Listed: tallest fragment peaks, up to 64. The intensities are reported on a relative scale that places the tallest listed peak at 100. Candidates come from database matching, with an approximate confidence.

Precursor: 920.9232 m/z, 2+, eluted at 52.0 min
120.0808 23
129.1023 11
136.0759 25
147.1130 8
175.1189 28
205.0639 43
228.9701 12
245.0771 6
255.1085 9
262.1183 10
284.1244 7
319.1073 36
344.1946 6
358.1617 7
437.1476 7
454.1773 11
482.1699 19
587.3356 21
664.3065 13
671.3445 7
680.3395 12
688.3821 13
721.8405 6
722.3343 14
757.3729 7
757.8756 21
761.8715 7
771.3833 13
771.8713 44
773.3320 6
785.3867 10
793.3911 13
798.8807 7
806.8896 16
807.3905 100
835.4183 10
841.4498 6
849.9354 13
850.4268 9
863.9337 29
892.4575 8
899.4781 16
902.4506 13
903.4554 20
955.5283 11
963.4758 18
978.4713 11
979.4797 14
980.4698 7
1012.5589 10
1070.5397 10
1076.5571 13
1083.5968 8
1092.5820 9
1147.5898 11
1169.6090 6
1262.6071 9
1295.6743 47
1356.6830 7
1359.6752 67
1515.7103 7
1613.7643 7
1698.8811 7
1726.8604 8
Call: M[Oxidation]GNYPDALQM[Oxidation]TPAMLR
Confidence: near certain
Modified residues: oxidation on M1 and oxidation on M10
Calculated monoisotopic mass: 1839.8318 Da
Mass error: +0.0 ppm
Matched intensity: 43%
Cleavages seen: 10 of 15
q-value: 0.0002
Neutral mass: 1839.832 Da
Order not shown by the fragments: M1-G2, P5-D6, P12-L15
Explained peaks: 136.08 imm Y | 175.12 y1 | 205.06 b2 | 255.11 b3-CH4SO | 284.12 int(PDA) | 319.11 b3 | 454.18 a4 | 482.17 b4 | 587.34 y5 | 680.34 y12^2+ | 688.38 y6 | 761.87 y13^2+ | 835.42 y7 | 899.48 y8-CH4SO | 963.48 y8 | 1012.56 y9-CH4SO | 1076.56 y9 | 1083.60 y10-CH4SO | 1147.59 y10 | 1295.67 y12-CH4SO | 1359.68 y12

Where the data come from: Sample conditions: organism: Metallosphaera javensis and Candidatus Micrarchaeota ARM-1; material: whole cells; treatment: co-culture with symbiont ARM-1. Protein cleavage by trypsin. These are HCD spectra acquired on Orbitrap Exploris 480.